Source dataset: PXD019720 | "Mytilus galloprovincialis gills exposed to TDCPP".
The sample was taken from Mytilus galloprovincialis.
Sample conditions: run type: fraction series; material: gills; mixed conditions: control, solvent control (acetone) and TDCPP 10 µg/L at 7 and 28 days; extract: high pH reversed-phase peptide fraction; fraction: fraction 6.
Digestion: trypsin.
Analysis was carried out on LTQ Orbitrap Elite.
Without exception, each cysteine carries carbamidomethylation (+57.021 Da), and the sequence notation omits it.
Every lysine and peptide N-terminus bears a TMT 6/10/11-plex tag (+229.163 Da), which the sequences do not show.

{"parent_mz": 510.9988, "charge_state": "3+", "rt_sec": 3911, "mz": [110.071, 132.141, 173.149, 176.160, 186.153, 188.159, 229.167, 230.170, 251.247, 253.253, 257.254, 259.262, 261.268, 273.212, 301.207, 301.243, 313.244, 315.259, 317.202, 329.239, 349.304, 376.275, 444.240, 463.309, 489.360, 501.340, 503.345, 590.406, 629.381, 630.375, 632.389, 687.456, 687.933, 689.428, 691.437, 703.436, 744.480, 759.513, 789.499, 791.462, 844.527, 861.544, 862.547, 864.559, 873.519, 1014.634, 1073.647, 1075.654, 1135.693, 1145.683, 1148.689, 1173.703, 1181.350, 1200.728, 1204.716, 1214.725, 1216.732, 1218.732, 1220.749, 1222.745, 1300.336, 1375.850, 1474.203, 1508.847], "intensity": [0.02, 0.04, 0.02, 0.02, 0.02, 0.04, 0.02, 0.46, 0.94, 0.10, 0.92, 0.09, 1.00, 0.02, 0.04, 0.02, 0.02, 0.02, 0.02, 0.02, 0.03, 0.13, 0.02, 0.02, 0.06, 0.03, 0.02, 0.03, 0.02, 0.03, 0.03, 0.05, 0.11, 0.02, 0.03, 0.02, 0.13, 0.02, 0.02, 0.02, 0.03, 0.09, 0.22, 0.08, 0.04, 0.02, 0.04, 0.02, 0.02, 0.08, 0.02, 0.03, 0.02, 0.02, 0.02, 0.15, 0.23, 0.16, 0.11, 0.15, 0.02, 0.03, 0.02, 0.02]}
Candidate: AKEGPTLK - 90%
Modified residues: only the fixed ones | Elemental formula: C61[13C]12H126N13[15N]3O18 | Explained intensity: 16% | From protein: CSD domain-containing protein (MGAL_10B093451, A0A8B6EPF3) | Position in protein: 46-53 | Protein's organism: Mytilus galloprovincialis | Order not fixed by the main ion series: none
Ions assigned:
| m/z | ion |
|---|---|
| 376.28 | y_1+ +K |
| 489.36 | y_2+ +L |
| 590.41 | y_3+ +T |
| 687.46 | y_4+ +P |
| 744.48 | y_5+ +G |
| 873.52 | y_6+ +E |
| 301.21 | b_1+ +A |
| 844.53 | b_4+ +KEG |
| 273.21 | a_1+ |
| 759.51 | a_3+ |
| 230.17 | intact tag |